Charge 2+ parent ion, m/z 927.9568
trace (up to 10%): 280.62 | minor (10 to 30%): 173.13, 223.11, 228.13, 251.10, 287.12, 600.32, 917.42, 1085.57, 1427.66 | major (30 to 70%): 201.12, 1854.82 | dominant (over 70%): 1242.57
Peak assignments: a2 at 173.13, b2 at 201.12, int(VQ) at 228.13, y2 at 287.12, y5 at 600.32, y8 at 917.42, y11 at 1242.57, y13 at 1427.66
Sequences that fit:
- SLVQANPEVAMDSIIHM (prob. 0.90)
Modified residues: none
Formula: C79H131N21O26S2
Calculated mass: 1853.9016 Da
Precursor error: -1.4 ppm
Cleavages seen: 6 of 16
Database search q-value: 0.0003
From protein: Acetyl-CoA carboxylase 1 (ACACA, Q13085)
Observed mass: 1853.899 Da
Peptide ends: one end was not made by the enzyme
Stretches of unproven order: S1-L2, V3-Q4, A5-N6, P7-V9, A10-D12, S13-I15, H16-M17

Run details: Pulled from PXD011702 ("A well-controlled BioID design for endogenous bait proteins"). The sample was taken from Homo sapiens. Sample details: strain: HCT116; material: cells; treatment: doxorubicin and biotin; dose: doxorubicin 1 µM; biotin 50 µM; time: 24 h; medium: McCoy's 5A with dialyzed FBS; extract: streptavidin enrichment of biotinylated proteins. Protease: trypsin. Spectra from Q Exactive. Charge deconvolution was applied to those fragments whose charge was readable.